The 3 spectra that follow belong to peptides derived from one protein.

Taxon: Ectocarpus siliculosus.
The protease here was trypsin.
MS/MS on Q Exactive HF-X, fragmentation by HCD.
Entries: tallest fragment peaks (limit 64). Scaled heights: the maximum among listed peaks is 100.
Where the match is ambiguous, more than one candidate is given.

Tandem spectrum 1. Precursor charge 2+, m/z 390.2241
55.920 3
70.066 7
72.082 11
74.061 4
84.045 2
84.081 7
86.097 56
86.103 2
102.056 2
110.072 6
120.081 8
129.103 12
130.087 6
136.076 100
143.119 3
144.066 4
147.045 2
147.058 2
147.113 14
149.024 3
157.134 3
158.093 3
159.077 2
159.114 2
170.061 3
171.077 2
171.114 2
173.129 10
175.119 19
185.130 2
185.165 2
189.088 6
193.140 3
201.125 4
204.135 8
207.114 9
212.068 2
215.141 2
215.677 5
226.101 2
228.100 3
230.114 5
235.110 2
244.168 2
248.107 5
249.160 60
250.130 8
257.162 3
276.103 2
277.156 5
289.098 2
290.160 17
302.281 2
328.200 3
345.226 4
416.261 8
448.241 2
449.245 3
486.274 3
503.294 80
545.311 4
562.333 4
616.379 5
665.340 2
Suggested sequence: YISAAVR (prob. 98%)
Fragment assignments: 72.082 immonium V; 86.097 immonium L/I; 136.076 immonium Y; 143.119 internal AV-CO; 158.093 y1-NH3; 159.077 internal SA; 171.114 internal AV; 173.129 internal IS-CO; 175.119 y1; 201.125 internal IS; 230.114 internal SAA; 249.160 a2; 257.162 y2-NH3; 277.156 b2; 328.200 y3-NH3; 345.226 y3; 416.261 y4; 503.294 y5; 616.379 y6

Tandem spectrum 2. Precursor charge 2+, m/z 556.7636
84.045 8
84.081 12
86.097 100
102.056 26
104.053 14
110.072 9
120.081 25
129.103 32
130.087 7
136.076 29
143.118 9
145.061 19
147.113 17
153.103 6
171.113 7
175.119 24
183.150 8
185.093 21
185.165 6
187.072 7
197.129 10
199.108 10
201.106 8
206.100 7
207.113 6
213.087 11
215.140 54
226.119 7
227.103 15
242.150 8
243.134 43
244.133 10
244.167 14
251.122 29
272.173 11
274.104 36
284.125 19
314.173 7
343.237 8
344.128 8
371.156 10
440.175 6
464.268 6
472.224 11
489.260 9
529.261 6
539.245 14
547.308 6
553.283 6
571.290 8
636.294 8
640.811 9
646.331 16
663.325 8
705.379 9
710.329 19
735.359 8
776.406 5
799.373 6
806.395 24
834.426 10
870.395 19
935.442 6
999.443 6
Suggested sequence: LEAYM(+15.99)WQR (prob. 99%)
Fragment assignments: 84.045 immonium E-H2O; 86.097 immonium L/I; 102.056 immonium E; 104.053 immonium M; 136.076 immonium Y; 175.119 y1; 215.140 a2; 243.134 b2; 314.173 b3; 489.260 y3; 636.294 y4; 735.359 y5-CH4SO; 806.395 y6-CH4SO; 870.395 y6; 935.442 y7-CH4SO; 999.443 y7

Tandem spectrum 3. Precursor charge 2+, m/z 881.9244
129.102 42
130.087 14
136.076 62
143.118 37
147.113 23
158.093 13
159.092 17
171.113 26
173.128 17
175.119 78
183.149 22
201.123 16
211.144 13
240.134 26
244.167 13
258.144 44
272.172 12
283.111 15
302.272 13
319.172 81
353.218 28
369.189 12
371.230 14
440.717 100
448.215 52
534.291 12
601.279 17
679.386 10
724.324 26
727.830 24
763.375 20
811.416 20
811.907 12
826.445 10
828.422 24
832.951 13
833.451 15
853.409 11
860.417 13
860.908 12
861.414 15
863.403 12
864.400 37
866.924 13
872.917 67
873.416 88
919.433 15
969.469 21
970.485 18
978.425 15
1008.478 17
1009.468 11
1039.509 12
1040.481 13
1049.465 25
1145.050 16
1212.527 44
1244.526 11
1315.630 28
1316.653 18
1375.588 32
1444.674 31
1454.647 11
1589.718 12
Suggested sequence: GISLYYADRFEEGSR (prob. 99%)
Fragment assignments: 136.076 immonium Y; 143.118 a2; 158.093 y1-NH3; 171.113 b2; 173.128 internal IS-CO; 175.119 y1; 201.123 internal IS; 240.134 b3-H2O; 258.144 b3; 319.172 y3; 353.218 b4-H2O; 371.230 b4; 440.717 y7²⁺; 448.215 y4; 534.291 b5; 724.324 y6; 853.409 y14²⁺; 863.403 y7-NH3; 872.917 precursor-H2O²⁺; 873.416 precursor-NH3²⁺; 978.425 y8-NH3; 1049.465 y9-NH3; 1212.527 y10-NH3; 1315.630 b11; 1375.588 y11-NH3; 1444.674 b12

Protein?
Binding (Esi_0064_0015, D8LR87).

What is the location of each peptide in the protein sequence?
LEAYMWQR (49-56), GISLYYADRFEEGSR (57-71), YISAAVR (179-185).

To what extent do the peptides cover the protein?
30/208 residues (14%).